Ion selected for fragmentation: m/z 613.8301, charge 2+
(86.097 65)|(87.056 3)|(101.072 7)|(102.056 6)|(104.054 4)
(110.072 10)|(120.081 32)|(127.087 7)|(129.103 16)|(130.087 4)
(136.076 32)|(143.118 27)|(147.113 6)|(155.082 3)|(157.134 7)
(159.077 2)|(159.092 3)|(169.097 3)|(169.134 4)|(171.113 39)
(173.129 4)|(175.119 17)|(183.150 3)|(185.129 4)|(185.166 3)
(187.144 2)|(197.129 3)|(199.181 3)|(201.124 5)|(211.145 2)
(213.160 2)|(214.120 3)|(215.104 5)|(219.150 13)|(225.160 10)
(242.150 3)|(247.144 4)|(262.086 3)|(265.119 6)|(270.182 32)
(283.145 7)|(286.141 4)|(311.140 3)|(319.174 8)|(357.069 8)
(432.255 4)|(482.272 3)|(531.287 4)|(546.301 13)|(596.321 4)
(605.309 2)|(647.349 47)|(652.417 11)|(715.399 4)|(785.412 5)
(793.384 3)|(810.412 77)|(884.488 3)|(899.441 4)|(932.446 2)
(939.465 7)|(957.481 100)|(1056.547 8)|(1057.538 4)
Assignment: GLVFYTNLGSR (prob. 0.99)
Formula: C56H87N15O16
Monoisotopic mass: 1225.6455 Da
Bond coverage: 8 of 10
Residues the ladder does not order: G1-L2, G9-S10
Peak identities:
- 86.097: immonium L/I
- 87.056: immonium N
- 120.081: immonium F
- 136.076: immonium Y
- 143.118: a2
- 171.113: b2
- 175.119: y1
- 185.166: internal LV-CO
- 213.160: internal LV
- 219.150: internal VF-CO
- 247.144: internal VF
- 265.119: internal YT
- 270.182: b3
- 283.145: internal FY-CO
- 311.140: internal FY
- 319.174: y3
- 432.255: y4
- 546.301: y5
- 647.349: y6
- 793.384: y7-NH3
- 810.412: y7
- 939.465: y8-H2O
- 957.481: y8
- 1056.547: y9

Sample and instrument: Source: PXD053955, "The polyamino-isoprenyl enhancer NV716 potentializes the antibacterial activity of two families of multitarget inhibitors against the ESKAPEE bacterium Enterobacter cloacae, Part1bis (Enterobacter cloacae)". Sample origin: Enterobacter cloacae. Sample conditions: strain: ATCC 23355; material: cell lysate; extract: streptavidin enrichment of click-labelled proteins. The sample was digested using trypsin. The instrument used was Q Exactive Plus. Multiply charged fragments may be listed at their singly charged m/z, since the data were charge-deconvoluted.